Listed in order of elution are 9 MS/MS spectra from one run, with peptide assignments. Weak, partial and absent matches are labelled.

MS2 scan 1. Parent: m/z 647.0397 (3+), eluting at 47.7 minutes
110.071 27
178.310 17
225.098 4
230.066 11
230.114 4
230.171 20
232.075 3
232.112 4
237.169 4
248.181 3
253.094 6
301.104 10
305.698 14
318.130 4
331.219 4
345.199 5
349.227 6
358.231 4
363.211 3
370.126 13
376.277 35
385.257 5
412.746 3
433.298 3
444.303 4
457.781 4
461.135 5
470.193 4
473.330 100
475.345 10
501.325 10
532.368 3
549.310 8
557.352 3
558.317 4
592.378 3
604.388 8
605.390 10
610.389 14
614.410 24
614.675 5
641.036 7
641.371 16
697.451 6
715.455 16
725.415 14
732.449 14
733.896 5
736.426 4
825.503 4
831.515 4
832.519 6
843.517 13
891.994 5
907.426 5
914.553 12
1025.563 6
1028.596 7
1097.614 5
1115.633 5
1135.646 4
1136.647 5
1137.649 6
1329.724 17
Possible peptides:
1. [TMT6plex]-TLGLTQANSVDHPK[TMT6plex]	0.99
Matched intensity: 67% | Backbone bonds with an ion: 13 of 13 | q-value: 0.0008 | Termini: one end was not made by the enzyme
Peak assignments:
- H immonium, 110.07
- internal DH-CO, 225.10
- internal TQ, 230.11
- whole tag, 230.17
- y2(2+), 237.17
- internal DH, 253.09
- y3(2+), 305.70
- b1, 331.22
- y4(2+), 363.21
- y1, 376.28
- y5(2+), 412.75
- b2, 444.30
- y2, 473.33
- b3, 501.33
- y3-H2O, 592.38
- y3, 610.39
- b4, 614.41
- precursor-H2O(3+), 641.04
- precursor-NH3(3+), 641.37
- b5-H2O, 697.45
- b5, 715.46
- y4, 725.42
- b12(2+), 733.90
- b6-H2O, 825.50
- b6, 843.52
- b7, 914.55
- y7, 1025.56
- b8, 1028.60
- b9-H2O, 1097.61
- b9, 1115.63
- b11, 1329.72

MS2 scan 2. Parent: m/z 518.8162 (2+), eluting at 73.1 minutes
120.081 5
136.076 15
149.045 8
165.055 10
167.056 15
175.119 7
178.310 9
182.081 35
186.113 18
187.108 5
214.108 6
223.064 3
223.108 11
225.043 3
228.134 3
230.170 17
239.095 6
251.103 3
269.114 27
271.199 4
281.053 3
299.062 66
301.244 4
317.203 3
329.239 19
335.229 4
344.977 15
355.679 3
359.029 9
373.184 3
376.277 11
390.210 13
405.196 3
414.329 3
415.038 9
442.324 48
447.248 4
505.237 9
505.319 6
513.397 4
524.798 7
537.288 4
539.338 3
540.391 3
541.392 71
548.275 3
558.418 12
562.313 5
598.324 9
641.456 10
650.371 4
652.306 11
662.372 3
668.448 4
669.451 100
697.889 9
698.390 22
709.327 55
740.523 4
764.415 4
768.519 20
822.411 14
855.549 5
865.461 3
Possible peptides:
1. [TMT6plex]-VIVQVSY	0.99
Matched intensity: 47% | Backbone bonds with an ion: 6 of 6 | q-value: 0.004 | Protein: S-adenosylmethionine synthase 4 (METK4, Q9LUT2) | Termini: one end was not made by the enzyme
Peak assignments:
- Y immonium, 136.08
- y1, 182.08
- internal VS, 187.11
- internal VQ, 228.13
- whole tag, 230.17
- y2-H2O, 251.10
- y2, 269.11
- a1, 301.24
- b1, 329.24
- a2, 414.33
- b2, 442.32
- a3, 513.40
- b3, 541.39
- a4, 641.46
- b4, 669.45
- a5, 740.52
- b5, 768.52
- b6, 855.55

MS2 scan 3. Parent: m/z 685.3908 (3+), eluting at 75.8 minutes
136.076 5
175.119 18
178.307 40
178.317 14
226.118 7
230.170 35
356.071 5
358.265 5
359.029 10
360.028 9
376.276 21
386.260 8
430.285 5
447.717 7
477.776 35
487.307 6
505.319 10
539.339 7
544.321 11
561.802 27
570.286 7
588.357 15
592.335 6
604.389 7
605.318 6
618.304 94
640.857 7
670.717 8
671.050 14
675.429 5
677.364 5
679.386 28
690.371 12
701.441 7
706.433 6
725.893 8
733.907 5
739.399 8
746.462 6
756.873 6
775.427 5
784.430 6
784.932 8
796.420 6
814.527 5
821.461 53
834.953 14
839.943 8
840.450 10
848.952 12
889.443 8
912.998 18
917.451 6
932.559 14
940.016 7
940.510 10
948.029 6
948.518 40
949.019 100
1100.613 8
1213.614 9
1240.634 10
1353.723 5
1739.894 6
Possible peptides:
1. [TMT6plex]-GVTTIIGGGDSVAAVEK[TMT6plex] and a sodium ion in place of a proton (+21.982 Da), position not fixed by the fragments	0.90
Peak assignments:
- whole tag, 230.17
- a2, 358.27
- y1, 376.28
- b2, 386.26
- b3, 487.31
- y2, 505.32
- b4, 588.36
- y3, 604.39
- y4, 675.43
- y12(2+), 677.36
- precursor-H2O(3+), 679.39
- b5, 701.44
- y13(2+), 733.91
- y5, 746.46
- y14-H2O(2+), 775.43
- y14(2+), 784.43
- y14(2+) M+1, 784.93
- b6, 814.53
- y15(2+), 834.95
- y7, 932.56
- y11, 1240.63
- y12, 1353.72

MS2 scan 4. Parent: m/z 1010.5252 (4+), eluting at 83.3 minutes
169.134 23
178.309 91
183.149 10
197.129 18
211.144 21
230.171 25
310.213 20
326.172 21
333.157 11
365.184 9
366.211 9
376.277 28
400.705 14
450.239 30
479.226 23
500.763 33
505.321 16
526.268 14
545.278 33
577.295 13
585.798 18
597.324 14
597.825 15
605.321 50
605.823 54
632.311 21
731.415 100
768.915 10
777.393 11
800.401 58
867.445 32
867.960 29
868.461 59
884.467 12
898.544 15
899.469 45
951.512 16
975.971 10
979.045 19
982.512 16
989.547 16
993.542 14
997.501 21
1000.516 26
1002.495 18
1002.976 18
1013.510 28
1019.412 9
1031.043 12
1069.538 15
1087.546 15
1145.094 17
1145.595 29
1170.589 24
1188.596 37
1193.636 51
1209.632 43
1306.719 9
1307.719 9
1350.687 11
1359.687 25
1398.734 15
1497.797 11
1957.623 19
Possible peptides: none found

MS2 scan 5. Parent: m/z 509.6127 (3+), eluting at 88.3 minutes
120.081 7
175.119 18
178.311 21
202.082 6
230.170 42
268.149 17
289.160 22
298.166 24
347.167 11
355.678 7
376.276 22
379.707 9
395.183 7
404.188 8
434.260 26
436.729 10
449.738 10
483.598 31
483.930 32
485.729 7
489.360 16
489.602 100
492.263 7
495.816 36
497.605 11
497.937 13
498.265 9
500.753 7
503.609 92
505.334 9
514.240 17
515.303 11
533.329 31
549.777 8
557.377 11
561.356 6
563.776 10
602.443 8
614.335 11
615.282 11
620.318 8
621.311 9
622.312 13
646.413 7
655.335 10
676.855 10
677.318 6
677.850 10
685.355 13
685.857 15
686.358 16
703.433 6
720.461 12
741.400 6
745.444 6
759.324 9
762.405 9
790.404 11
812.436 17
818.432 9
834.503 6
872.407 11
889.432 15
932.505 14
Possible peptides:
1. [TMT6plex]-GFVLGNDGVLLR with a calcium ion in place of two protons (+37.947 Da) (unlocalised)	0.90
Peak assignments:
- F immonium, 120.08
- y1, 175.12
- whole tag, 230.17
- y6-NH3(2+), 347.17
- y6(2+), 355.68
- y7-NH3(2+), 404.19
- b2, 434.26
- precursor-H2O(3+), 503.61
- a3, 505.33
- b3, 533.33
- y5, 557.38
- b4, 646.41
- b5, 703.43

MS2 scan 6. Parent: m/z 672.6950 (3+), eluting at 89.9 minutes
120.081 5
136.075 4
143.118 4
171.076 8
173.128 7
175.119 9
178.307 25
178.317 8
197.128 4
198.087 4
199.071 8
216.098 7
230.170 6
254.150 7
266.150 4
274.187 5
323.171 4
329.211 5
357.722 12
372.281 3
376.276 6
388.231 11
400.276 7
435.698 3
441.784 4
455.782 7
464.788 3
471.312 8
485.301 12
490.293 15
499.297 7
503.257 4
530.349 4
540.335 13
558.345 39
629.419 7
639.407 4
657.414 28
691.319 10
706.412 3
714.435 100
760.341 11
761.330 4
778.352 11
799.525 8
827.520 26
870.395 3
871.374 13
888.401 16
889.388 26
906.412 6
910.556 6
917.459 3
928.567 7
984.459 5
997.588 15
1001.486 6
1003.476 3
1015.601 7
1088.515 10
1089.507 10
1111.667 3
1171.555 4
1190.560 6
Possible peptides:
1. [TMT6plex]-GLASVGLTSLQS[Dehydrated]GMDNVR	0.55
2. [TMT6plex]-GLASVGLTS[Dehydrated]LQSGMDNVR	0.10
Peak assignments, taking the likeliest candidate:
- y1, 175.12
- internal QS[Dehydrated], 198.09
- whole tag, 230.17
- y2, 274.19
- a2, 372.28
- y3, 388.23
- b2, 400.28
- y8-H2O(2+), 435.70
- b3, 471.31
- y4, 503.26
- a4, 530.35
- b4-H2O, 540.34
- b4, 558.35
- a5, 629.42
- b5-H2O, 639.41
- b5, 657.41
- y6, 691.32
- b6, 714.44
- y7, 760.34
- a7, 799.53
- b7, 827.52
- y8-H2O, 870.40
- y8-NH3, 871.37
- y8, 888.40
- b8-H2O, 910.56
- b8, 928.57
- y9-NH3, 984.46
- b9-H2O, 997.59
- y9, 1001.49
- b9, 1015.60
- y10, 1088.52
- y11-H2O, 1171.56

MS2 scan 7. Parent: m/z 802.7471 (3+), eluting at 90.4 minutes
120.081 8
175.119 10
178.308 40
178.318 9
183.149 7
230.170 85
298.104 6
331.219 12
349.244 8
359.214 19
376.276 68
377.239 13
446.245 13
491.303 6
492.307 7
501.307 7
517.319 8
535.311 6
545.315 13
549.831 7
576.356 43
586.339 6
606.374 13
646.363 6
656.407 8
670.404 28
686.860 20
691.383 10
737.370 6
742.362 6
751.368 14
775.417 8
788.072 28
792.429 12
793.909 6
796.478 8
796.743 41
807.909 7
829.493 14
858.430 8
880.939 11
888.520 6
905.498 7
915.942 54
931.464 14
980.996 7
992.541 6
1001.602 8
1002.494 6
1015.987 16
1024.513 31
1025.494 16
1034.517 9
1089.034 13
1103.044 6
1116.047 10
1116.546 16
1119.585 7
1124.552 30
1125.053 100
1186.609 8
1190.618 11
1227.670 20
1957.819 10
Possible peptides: not identified

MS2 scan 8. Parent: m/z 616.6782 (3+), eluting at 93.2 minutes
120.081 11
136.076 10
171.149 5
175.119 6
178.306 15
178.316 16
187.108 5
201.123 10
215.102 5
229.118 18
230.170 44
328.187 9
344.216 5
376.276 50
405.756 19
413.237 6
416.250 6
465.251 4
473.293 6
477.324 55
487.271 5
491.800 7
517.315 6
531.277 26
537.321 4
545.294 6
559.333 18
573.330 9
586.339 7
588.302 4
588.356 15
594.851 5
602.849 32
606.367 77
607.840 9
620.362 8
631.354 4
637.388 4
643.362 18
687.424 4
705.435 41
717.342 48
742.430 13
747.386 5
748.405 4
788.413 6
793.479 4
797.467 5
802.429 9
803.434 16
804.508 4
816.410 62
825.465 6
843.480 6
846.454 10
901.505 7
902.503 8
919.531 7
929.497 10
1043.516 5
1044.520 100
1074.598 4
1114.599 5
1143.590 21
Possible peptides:
1. [TMT6plex]-WN[Deamidated]GEVLDVVETK[TMT6plex]	0.99
Matched intensity: 66% | Backbone bonds with an ion: 11 of 11 | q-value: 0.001
Peak assignments:
- internal DV-CO, 187.11
- internal EV-CO, 201.12
- internal DV, 215.10
- internal EV, 229.12
- whole tag, 230.17
- internal VLD, 328.19
- y4-H2O(2+), 344.22
- y1, 376.28
- b1, 416.25
- y2, 477.32
- b2, 531.28
- b3, 588.30
- y3-H2O, 588.36
- y3, 606.37
- y4-H2O, 687.42
- y4, 705.44
- b4, 717.34
- a5, 788.41
- y5, 804.51
- b5, 816.41
- a6, 901.51
- y6-NH3, 902.50
- y6, 919.53
- b6, 929.50
- b7, 1044.52
- b8, 1143.59

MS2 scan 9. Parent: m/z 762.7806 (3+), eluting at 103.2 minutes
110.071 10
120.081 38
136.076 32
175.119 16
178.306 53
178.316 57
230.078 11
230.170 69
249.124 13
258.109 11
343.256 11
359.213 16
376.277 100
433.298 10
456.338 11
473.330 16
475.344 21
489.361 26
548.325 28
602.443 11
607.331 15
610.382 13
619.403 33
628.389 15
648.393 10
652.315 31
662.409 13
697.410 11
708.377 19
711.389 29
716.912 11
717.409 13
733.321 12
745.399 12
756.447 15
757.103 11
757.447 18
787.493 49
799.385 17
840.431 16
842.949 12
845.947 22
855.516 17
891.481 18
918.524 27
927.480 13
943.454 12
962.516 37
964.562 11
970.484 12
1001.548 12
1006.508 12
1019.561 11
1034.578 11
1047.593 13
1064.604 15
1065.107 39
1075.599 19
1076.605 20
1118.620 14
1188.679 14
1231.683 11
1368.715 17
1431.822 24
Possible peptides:
1. [TMT6plex]-EQGIVVPWAPQVELLK[TMT6plex] and a sodium ion in place of a proton (+21.982 Da), position not fixed by the fragments	0.40
Peak assignments:
- whole tag, 230.17
- b1, 359.21
- y1, 376.28
- y2, 489.36
- y3, 602.44
- b5, 756.45
- precursor-NH3(3+), 757.10
- b6, 855.52
- y15(2+), 964.56
- y10, 1431.82

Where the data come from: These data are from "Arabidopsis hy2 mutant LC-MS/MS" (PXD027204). Species of origin: Arabidopsis thaliana. Sample details: strain: Col-4; material: seedlings; genotype: wild type; medium: half-strength Murashige and Skoog, 1% sucrose, agar; fraction: 5. Protease: trypsin. Fragment spectra were generated by HCD and measured on Orbitrap Fusion Lumos.